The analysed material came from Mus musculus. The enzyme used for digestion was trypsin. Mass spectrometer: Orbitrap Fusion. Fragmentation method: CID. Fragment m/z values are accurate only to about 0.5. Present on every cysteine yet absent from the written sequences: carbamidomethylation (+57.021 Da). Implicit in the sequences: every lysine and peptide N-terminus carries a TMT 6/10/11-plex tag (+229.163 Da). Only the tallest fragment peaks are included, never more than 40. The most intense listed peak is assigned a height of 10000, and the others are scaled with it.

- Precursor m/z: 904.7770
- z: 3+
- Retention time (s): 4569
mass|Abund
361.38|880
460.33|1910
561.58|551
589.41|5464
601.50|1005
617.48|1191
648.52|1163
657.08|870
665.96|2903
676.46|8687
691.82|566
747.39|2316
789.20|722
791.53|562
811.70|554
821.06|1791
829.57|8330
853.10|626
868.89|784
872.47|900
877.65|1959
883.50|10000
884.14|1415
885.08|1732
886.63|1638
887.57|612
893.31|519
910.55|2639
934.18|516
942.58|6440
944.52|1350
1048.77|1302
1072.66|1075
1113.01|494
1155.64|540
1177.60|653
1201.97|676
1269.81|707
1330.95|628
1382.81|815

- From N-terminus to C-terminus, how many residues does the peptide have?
  Residues: 21.

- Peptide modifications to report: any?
  Yes, report oxidation on M12.

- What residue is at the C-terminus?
  Arginine, written R.

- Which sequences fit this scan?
  RILAQMTGTEYM[+15.9949]QDPDEEALR, probability 99%

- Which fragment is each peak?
  y5 = 617.48, y7 = 829.57, y8 = 944.52, y9 = 1072.66, y11 = 1382.81, y11++ = 691.82, b5 = 811.70, b9 = 1201.97, b10 = 1330.95, b10++ = 665.96, b12++ = 821.06, b13++ = 885.08, b16++ = 1048.77, b18++ = 1177.60, b20++ = 1269.81, b10-H2O++ = 657.08, b9++ or y10-H2O++ = 601.50, b11++ or y12-H2O++ = 747.39

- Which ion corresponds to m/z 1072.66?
  The ion observed at m/z 1072.66 is y9. It represents the last 9 residues (QDPDEEALR), charge 1+.

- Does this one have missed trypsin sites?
  Count: 1. Location: after R1.